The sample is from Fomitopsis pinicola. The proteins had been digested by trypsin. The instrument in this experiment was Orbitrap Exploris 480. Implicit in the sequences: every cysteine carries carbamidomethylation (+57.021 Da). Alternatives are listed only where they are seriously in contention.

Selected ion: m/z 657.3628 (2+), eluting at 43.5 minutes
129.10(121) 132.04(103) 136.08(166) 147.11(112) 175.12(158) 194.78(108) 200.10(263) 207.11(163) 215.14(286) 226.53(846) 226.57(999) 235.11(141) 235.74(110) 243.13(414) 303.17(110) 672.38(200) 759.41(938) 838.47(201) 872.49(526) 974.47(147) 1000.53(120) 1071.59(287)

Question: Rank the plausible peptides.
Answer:
- LEAQISGLQAAGR (prob. 0.99)

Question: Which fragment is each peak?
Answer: 175.12 is y1, 303.17 is y3, 672.38 is y7, 759.41 is y8, 872.49 is y9, 1071.59 is y11, 243.13 is b2, 215.14 is a2, 200.10 is internal-AQ

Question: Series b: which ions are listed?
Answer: b2.